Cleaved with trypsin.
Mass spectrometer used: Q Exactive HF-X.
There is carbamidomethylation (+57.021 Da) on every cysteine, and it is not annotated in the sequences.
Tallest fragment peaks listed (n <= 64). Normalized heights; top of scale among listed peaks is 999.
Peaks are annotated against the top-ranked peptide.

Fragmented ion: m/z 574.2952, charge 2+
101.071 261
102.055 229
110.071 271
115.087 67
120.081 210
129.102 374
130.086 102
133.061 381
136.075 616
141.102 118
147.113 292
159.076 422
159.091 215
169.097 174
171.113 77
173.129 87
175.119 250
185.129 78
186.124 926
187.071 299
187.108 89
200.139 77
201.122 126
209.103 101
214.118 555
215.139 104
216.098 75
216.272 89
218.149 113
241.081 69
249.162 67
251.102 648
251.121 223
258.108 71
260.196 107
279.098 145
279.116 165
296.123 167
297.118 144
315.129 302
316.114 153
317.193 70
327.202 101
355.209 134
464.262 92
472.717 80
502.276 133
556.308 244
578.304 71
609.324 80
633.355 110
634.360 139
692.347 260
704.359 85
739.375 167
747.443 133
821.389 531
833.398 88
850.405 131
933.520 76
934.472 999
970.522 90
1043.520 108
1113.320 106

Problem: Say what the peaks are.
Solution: 934.472 is y8, 186.124 is a2, 214.118 is b2, 821.389 is y7, 692.347 is y6, 175.119 is y1, 102.055 is immonium E, 120.081 is immonium F, 327.202 is b3, 464.262 is y4, 578.304 is y5, 317.193 is y3

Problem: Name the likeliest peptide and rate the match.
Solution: NVLENNFAAR
Assignment confidence: high, 99%

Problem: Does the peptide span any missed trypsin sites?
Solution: None.

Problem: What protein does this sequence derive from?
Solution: ER-bound oxygenase mpaB/mpaB'/Rubber oxygenase catalytic domain-containing protein (Rv0826, O53837, Mycobacterium tuberculosis), residues 216 to 225.

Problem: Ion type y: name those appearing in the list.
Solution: y1, y3, y4, y5, y6, y7 and y8.

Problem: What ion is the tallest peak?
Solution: It is y8 at m/z 934.472: the last 8 residues (LENNFAAR), charge 1+.